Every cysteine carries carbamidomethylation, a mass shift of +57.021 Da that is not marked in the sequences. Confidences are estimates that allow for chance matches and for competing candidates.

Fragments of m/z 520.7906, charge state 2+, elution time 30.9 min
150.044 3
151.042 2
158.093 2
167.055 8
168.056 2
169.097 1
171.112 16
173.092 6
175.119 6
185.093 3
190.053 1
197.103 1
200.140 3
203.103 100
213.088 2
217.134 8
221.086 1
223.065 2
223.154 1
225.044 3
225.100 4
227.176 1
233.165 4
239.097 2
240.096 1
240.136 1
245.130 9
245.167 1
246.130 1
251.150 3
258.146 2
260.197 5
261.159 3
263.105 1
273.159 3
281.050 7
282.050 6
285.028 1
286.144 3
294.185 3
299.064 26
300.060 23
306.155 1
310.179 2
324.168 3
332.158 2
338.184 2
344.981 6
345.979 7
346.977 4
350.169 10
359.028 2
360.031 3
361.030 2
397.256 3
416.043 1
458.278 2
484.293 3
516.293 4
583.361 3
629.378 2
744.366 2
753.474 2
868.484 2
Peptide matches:
1. TADGIVSHLK, fairly high, 90%
Modifications: none
Precursor error: +0.4 ppm
Explained intensity: 7%
Source protein: Protein disulfide-isomerase A3 (PDIA3, P30101)
Location: 120-129
Protein's organism: Homo sapiens
Neutral mass: 1039.567 Da
Order not shown by the fragments: T1-A2, G4-I5, L9-K10
What each peak is:
150.044 3 unknown
151.042 2 unknown
158.093 2 unknown
167.055 8 unknown
168.056 2 unknown
169.097 1 unknown
171.112 16 unknown
173.092 6 b2
175.119 6 unknown
185.093 3 unknown
190.053 1 unknown
197.103 1 unknown
200.140 3 unknown
203.103 100 unknown
213.088 2 unknown
217.134 8 unknown
221.086 1 unknown
223.065 2 unknown
223.154 1 unknown
225.044 3 unknown
225.100 4 unknown
227.176 1 unknown
233.165 4 unknown
239.097 2 unknown
240.096 1 unknown
240.136 1 unknown
245.130 9 unknown
245.167 1 unknown
246.130 1 unknown
251.150 3 unknown
258.146 2 unknown
260.197 5 y2
261.159 3 unknown
263.105 1 unknown
273.159 3 unknown
281.050 7 unknown
282.050 6 unknown
285.028 1 unknown
286.144 3 unknown
294.185 3 unknown
299.064 26 unknown
300.060 23 unknown
306.155 1 unknown
310.179 2 unknown
324.168 3 unknown
332.158 2 unknown
338.184 2 unknown
344.981 6 unknown
345.979 7 unknown
346.977 4 unknown
350.169 10 unknown
359.028 2 unknown
360.031 3 unknown
361.030 2 unknown
397.256 3 y3
416.043 1 unknown
458.278 2 unknown
484.293 3 y4
516.293 4 unknown
583.361 3 y5
629.378 2 unknown
744.366 2 unknown
753.474 2 y7
868.484 2 y8

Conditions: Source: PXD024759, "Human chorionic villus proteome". The sample under study is from Homo sapiens. The sample: material: chorionic villus. The proteins were cleaved with trypsin. What were the spectra measured on? Q Exactive.